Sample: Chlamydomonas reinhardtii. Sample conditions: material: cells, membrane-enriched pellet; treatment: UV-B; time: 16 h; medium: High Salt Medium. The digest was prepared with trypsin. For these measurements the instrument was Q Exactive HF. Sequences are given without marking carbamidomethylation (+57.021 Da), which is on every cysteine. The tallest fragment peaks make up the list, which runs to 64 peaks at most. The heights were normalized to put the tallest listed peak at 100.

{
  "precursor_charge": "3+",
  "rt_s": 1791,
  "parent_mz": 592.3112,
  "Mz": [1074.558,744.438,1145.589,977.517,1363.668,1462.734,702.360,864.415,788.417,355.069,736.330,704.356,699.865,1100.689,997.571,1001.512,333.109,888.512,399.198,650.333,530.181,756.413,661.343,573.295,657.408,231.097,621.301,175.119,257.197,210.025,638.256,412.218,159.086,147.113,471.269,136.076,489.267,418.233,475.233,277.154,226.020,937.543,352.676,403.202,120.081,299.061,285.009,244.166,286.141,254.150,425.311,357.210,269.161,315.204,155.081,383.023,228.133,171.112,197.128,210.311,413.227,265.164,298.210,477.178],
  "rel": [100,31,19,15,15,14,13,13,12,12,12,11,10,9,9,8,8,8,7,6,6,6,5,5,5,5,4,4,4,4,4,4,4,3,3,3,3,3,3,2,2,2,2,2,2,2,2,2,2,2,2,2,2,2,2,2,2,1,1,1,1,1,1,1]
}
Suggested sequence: AQLVAM[Oxidation]APIKDEW[Dioxidation]VR - fairly confident
PTMs: oxidation on M6 and dioxidation on W13 | Chemical formula: C78H127N21O24S | Monoisotopic mass: 1773.9084 Da | Precursor mass error: +1.9 ppm | Matched intensity: 50% | Backbone bonds with an ion: 10 of 14 | Source protein: GPR1/FUN34/yaaH family protein (CHLRE_17g700750v5, A8IQG4) | Protein's organism: Chlamydomonas reinhardtii | Stretches of unproven order: A1-Q2, A5-M6, E12-V14
Assigned peaks:
int(VA) 171.112
y1 175.119
int(IKD) 357.210
y3-NH3 475.233
y9^2 573.295
y4 621.301
y5 736.330
y13-CH4SO^2 756.413
y13^2 788.417
y6 864.415
y7 977.517
y8 1074.558
y9 1145.589
y11 1363.668
y12 1462.734